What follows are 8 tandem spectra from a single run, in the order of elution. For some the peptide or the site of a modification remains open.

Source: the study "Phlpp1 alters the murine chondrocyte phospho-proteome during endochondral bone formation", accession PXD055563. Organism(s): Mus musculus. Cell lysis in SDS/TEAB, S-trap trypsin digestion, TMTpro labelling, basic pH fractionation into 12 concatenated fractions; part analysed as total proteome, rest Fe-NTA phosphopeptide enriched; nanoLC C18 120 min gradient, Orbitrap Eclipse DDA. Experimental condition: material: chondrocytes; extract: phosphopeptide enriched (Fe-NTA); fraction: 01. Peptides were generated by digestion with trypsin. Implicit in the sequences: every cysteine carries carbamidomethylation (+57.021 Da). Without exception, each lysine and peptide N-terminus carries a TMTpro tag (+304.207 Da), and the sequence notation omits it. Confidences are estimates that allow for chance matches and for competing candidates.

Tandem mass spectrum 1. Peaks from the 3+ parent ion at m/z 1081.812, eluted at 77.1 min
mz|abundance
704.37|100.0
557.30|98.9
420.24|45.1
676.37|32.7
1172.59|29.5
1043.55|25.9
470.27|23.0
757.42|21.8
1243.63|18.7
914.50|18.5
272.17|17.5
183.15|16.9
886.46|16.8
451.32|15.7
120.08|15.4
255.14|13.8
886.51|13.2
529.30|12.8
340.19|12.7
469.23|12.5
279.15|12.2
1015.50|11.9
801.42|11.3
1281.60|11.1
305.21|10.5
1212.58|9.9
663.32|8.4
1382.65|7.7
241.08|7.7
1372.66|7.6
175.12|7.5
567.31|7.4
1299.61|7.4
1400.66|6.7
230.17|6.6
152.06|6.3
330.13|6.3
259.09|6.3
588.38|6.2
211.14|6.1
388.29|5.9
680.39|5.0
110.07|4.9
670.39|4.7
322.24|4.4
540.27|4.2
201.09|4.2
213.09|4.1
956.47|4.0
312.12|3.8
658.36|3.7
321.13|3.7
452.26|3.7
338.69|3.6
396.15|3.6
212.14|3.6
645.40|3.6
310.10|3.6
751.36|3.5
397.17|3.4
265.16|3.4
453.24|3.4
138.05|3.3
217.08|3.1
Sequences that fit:
1. DHFPIEEAEEEDTSS[Phospho]QEESISPTPR [leaning, 80%]
2. DHFPIEEAEEEDTS[Phospho]SQEESISPTPR [doubtful, 15%]
Positional isomers that this scan does not fully resolve.
Measured neutral mass: 3242.414 Da
Fragment annotation, assuming the first: 175.12 = y_1+, 272.17 = y_2+, 470.27 = y_4+, 670.39 = y_6+, 757.42 = y_7+, 886.46 = y_8+, 1015.50 = y_9+, 420.24 = b_1+, 557.30 = b_2+, 279.15 = b_2++, 704.37 = b_3+, 801.42 = b_4+, 914.50 = b_5+, 1043.55 = b_6+, 1172.59 = b_7+, 1243.63 = b_8+, 1372.66 = b_9+, 751.36 = b_10++, 255.14 = y_2-NH3+, 452.26 = y_4-H2O+, 453.24 = y_4-NH3+, 540.27 = y_5-NH3+, 1212.58 = y_11-H3PO4+, 1299.61 = y_12-H3PO4+, 1400.66 = y_13-H3PO4+, 529.30 = a_2+, 676.37 = a_3+, 886.51 = a_5+, 183.15 = internal-PI-CO, 201.09 = internal-EA, 211.14 = internal-PI, 217.08 = internal-DT, 241.08 = internal-EE-H2O, 259.09 = internal-EE, 312.12 = internal-EEA-H2O, 330.13 = internal-EEA, 340.19 = internal-PIE, 469.23 = internal-PIEE, 110.07 = imm(H), 120.08 = imm(F), 305.21 = intact tag

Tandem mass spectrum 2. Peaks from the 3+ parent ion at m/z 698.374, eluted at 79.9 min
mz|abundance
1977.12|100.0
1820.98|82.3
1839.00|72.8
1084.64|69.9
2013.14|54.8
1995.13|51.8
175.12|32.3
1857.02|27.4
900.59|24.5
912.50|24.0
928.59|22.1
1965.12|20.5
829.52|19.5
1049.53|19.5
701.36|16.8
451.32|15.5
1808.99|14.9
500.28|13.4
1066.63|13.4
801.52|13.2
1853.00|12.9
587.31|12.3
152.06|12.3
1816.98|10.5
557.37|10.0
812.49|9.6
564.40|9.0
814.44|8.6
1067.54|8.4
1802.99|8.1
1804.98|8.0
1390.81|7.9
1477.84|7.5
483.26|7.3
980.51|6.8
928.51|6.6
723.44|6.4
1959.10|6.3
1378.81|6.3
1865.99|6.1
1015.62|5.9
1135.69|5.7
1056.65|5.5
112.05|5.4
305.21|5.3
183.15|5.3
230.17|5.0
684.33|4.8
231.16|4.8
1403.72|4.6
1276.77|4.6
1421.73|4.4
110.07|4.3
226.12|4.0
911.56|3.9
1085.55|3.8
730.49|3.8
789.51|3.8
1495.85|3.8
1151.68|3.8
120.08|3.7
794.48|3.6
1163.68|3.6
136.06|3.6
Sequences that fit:
1. RIPSAVSS[Phospho]PLNSPLDR [confident, 98%]
Mods: phosphorylation on S8
Monoisotopic mass: 2092.1003 Da
Measured neutral mass: 2092.100 Da
Stretches of unproven order: I2-A5, S8-P9, P13-D15
Fragment annotation: 175.12 = y_1+, 500.28 = y_4+, 587.31 = y_5+, 701.36 = y_6+, 814.44 = y_7+, 231.16 = b_1++, 829.52 = b_5+, 928.59 = b_6+, 1015.62 = b_7+, 483.26 = y_4-NH3+, 684.33 = y_6-NH3+, 980.51 = y_9-H3PO4+, 1067.54 = y_10-H3PO4+, 1421.73 = y_14-H3PO4+, 557.37 = b_2-NH3+, 812.49 = b_5-NH3+, 911.56 = b_6-NH3+, 1084.64 = b_8-H3PO4+, 1495.85 = b_12-H3PO4+, 801.52 = a_5+, 900.59 = a_6+, 305.21 = intact tag

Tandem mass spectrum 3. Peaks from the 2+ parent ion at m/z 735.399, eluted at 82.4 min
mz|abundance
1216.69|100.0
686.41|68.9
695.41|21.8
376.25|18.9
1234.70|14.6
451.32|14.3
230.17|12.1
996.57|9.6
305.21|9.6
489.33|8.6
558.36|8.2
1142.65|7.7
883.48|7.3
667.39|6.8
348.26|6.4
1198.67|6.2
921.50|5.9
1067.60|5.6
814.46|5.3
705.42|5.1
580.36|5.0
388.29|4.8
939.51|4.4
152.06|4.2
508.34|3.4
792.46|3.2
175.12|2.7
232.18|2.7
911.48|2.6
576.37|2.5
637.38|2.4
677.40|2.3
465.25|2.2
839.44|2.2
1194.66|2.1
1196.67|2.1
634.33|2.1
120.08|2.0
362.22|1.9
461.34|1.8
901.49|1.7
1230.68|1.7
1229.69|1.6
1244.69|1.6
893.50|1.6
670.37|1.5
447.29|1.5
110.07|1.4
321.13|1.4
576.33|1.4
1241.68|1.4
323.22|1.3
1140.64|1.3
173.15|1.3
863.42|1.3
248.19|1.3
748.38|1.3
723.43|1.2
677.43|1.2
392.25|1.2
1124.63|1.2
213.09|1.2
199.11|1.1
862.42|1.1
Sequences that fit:
1. ALS[Phospho]FSEK [confident, 98%]
Mods: phosphorylation on S3
Monoisotopic mass: 1468.7824 Da
Measured neutral mass: 1468.783 Da
Stretches of unproven order: none
Fragment annotation: 451.32 = y_1+, 580.36 = y_2+, 667.39 = y_3+, 814.46 = y_4+, 376.25 = b_1+, 489.33 = b_2+, 883.48 = y_5-H3PO4+, 996.57 = y_6-H3PO4+, 558.36 = b_3-H3PO4+, 705.42 = b_4-H3PO4+, 792.46 = b_5-H3PO4+, 921.50 = b_6-H3PO4+, 348.26 = a_1+, 461.34 = a_2+, 686.41 = parent-H3PO4++, 120.08 = imm(F), 305.21 = intact tag

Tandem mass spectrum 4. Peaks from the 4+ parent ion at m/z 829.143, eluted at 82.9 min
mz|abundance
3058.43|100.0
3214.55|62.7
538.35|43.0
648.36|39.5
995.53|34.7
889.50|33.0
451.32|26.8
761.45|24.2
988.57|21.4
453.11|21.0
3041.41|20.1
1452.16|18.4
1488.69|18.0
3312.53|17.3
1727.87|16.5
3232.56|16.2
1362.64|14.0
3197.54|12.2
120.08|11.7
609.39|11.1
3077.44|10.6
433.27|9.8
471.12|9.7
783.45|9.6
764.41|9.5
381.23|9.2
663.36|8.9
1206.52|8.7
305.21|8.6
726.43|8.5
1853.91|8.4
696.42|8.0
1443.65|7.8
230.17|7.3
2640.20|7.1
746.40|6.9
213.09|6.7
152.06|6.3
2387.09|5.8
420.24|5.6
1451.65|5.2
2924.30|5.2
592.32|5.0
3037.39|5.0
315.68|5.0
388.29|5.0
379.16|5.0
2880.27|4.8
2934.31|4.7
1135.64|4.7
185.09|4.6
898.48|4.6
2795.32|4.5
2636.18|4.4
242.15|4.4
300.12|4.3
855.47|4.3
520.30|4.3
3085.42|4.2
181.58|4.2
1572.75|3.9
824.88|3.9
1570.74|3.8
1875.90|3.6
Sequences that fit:
1. QSQIQVFEDGADTTS[Phospho]PETPDSSASK [tentative, 60%]
2. QSQIQVFEDGADTTSPET[Phospho]PDSSASK [doubtful, 25%]
3. QSQIQVFEDGADTT[Phospho]SPETPDSSASK [doubtful, 5%]
4. QSQIQVFEDGADT[Phospho]TSPETPDSSASK [doubtful, 5%]
Positional isomers that this scan does not fully resolve.
Measured neutral mass: 3312.543 Da
Fragment annotation, assuming the first: 451.32 = y_1+, 538.35 = y_2+, 609.39 = y_3+, 696.42 = y_4+, 783.45 = y_5+, 898.48 = y_6+, 995.53 = y_7+, 433.27 = b_1+, 520.30 = b_2+, 648.36 = b_3+, 761.45 = b_4+, 889.50 = b_5+, 988.57 = b_6+, 1135.64 = b_7+, 824.88 = parent-NH3++++, 300.12 = internal-PDS, 120.08 = imm(F), 305.21 = intact tag

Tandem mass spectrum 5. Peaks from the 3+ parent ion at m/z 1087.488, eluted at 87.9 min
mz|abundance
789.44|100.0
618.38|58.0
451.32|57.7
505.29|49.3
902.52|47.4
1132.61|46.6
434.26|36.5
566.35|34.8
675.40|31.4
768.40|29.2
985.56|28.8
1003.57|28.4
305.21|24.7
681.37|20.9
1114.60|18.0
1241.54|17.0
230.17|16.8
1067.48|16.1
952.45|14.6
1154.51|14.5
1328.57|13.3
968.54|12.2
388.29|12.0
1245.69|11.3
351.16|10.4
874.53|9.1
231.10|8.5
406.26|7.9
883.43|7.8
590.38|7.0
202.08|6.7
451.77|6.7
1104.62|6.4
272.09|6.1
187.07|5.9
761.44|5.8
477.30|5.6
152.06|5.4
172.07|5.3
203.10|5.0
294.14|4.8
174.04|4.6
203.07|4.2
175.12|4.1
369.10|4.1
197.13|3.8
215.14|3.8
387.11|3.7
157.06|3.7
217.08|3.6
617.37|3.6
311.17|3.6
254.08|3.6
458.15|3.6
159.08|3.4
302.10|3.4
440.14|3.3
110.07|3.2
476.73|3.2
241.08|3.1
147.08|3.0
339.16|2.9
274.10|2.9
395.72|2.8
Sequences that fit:
1. EALGNLTELNSSDGESSSDS[Phospho]DSDDK [confident, 99%]
Mods: phosphorylation on S20
Monoisotopic mass: 3259.4386 Da
Measured neutral mass: 3259.442 Da
Stretches of unproven order: N10-S20
Fragment annotation: 451.32 = y_1+, 566.35 = y_2+, 681.37 = y_3+, 768.40 = y_4+, 883.43 = y_5+, 434.26 = b_1+, 505.29 = b_2+, 618.38 = b_3+, 675.40 = b_4+, 789.44 = b_5+, 902.52 = b_6+, 1003.57 = b_7+, 1132.61 = b_8+, 1245.69 = b_9+, 952.45 = y_6-H3PO4+, 476.73 = y_6-H3PO4++, 1067.48 = y_7-H3PO4+, 1154.51 = y_8-H3PO4+, 1241.54 = y_9-H3PO4+, 1328.57 = y_10-H3PO4+, 985.56 = b_7-H2O+, 1114.60 = b_8-H2O+, 406.26 = a_1+, 477.30 = a_2+, 590.38 = a_3+, 761.44 = a_5+, 874.53 = a_6+, 1104.62 = a_8+, 159.08 = internal-GE-CO, 172.07 = internal-GN, 187.07 = internal-GE, 197.13 = internal-LT-H2O, 202.08 = internal-NS, 203.07 = internal-SD, 203.10 = internal-TE-CO, 215.14 = internal-LT, 217.08 = internal-ES, 231.10 = internal-TE, 274.10 = internal-GES, 302.10 = internal-DGE, 305.21 = intact tag

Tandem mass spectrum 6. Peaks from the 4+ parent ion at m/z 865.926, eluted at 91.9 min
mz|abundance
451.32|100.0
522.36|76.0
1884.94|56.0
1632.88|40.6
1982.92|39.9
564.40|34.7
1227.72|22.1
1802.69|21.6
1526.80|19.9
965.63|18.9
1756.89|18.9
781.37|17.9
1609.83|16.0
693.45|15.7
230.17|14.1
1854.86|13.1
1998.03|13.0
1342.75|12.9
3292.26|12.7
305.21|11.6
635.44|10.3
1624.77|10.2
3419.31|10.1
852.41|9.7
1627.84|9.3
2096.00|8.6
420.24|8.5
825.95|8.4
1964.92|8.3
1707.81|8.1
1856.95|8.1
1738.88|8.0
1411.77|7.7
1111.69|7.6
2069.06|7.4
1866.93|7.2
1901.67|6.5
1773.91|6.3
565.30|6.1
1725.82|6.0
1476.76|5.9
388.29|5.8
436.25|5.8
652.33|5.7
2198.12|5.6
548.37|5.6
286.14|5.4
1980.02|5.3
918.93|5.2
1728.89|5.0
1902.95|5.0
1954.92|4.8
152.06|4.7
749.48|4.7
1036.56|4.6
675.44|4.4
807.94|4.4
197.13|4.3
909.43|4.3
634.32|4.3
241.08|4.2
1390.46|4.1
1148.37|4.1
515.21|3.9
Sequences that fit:
1. DIKFDDS[Phospho]DTEQIAEEGDDNLAK [confident, 98%]
Mods: phosphorylation on S7
Monoisotopic mass: 3459.6752 Da
Measured neutral mass: 3459.675 Da
Stretches of unproven order: I2-K3, F4-D5, S7-D8, A13-E15, G16-D18
Fragment annotation: 451.32 = y_1+, 522.36 = y_2+, 635.44 = y_3+, 749.48 = y_4+, 1036.56 = y_7+, 420.24 = b_1+, 965.63 = b_3+, 1227.72 = b_5+, 1342.75 = b_6+, 1624.77 = b_8+, 1725.82 = b_9+, 1854.86 = b_10+, 1982.92 = b_11+, 2096.00 = b_12+, 1411.77 = b_7-H3PO4+, 1526.80 = b_8-H3PO4+, 1627.84 = b_9-H3PO4+, 1707.81 = b_9-H2O+, 1756.89 = b_10-H3PO4+, 918.93 = b_10-H2O++, 1884.94 = b_11-H3PO4+, 1964.92 = b_11-H2O+, 1998.03 = b_12-H3PO4+, 2069.06 = b_13-H3PO4+, 2198.12 = b_14-H3PO4+, 1954.92 = a_11+, 305.21 = intact tag

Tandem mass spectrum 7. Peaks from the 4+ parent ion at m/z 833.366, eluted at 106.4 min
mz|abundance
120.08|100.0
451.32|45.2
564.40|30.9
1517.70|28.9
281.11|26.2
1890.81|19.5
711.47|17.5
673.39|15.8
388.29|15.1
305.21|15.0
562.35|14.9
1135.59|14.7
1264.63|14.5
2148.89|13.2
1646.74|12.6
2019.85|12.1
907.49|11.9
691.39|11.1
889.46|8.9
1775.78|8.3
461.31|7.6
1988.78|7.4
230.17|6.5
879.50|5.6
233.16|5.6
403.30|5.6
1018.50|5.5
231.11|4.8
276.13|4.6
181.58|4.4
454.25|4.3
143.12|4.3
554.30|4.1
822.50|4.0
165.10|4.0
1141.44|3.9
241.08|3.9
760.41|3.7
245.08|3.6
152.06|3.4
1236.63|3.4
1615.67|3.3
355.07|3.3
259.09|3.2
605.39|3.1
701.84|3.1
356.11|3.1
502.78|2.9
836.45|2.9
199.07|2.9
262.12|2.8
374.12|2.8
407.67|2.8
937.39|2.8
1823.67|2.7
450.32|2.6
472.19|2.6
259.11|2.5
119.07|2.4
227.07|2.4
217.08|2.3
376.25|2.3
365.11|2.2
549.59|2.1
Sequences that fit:
1. RPDYAPMES[Phospho]S[Phospho]DEEDEEFQFIK [confident, 99%]
Mods: phosphorylation on S9 and phosphorylation on S10
Monoisotopic mass: 3329.4374 Da
Measured neutral mass: 3329.435 Da
Stretches of unproven order: P2-D3, S9-Q18
Fragment annotation: 451.32 = y_1+, 564.40 = y_2+, 711.47 = y_3+, 461.31 = b_1+, 673.39 = b_3+, 836.45 = b_4+, 907.49 = b_5+, 454.25 = b_5++, 502.78 = b_6++, 1135.59 = b_7+, 1264.63 = b_8+, 822.50 = y_4-NH3+, 1615.67 = b_11-H3PO4+, 937.39 = b_13-H3PO4++, 1988.78 = b_14-H3PO4+, 879.50 = a_5+, 1236.63 = a_8+, 217.08 = internal-DE-CO, 227.07 = internal-DE-H2O, 241.08 = internal-EE-H2O, 245.08 = internal-DE, 259.09 = internal-EE, 276.13 = internal-FQ, 356.11 = internal-DEE-H2O, 374.12 = internal-DEE, 120.08 = imm(F), 305.21 = intact tag

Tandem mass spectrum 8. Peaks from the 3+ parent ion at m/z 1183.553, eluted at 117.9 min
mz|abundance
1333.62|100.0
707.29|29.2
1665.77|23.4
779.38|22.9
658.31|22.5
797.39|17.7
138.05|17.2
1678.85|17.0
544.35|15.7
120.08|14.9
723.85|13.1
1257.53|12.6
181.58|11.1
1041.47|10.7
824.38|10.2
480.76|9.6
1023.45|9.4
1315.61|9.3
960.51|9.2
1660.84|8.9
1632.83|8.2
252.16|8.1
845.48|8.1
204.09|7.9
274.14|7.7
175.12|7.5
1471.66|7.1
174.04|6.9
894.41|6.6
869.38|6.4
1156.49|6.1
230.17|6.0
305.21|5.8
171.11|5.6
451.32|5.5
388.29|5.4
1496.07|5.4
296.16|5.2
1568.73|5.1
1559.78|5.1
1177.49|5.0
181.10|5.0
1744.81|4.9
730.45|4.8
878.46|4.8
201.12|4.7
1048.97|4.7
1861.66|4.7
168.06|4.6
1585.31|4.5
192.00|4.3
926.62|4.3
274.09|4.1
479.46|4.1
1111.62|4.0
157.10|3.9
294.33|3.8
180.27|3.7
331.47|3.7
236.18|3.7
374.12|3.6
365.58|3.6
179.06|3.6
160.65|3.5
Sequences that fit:
1. RTPADDEEDILFPPPT[Phospho]LTDEDFSPFGSR [fairly confident, 85%]
Mods: phosphorylation on T16
Monoisotopic mass: 3547.6357 Da
Measured neutral mass: 3547.637 Da
Stretches of unproven order: R1-A4, E7-D9, F12-L17, E20-D21, F22-S27
Fragment annotation: 175.12 = y_1+, 797.39 = y_7+, 1041.47 = y_9+, 1156.49 = y_10+, 1257.53 = y_11+, 730.45 = b_4+, 845.48 = b_5+, 960.51 = b_6+, 480.76 = b_6++, 1333.62 = b_9+, 723.85 = b_10++, 1559.78 = b_11+, 779.38 = y_7-H2O+, 894.41 = y_8-H2O+, 1023.45 = y_9-H2O+, 824.38 = y_15-H3PO4++, 1744.81 = y_16-H3PO4+, 544.35 = b_2-H2O+, 1315.61 = b_9-H2O+, 658.31 = b_9-H2O++, 374.12 = internal-DEE, 120.08 = imm(F), 305.21 = intact tag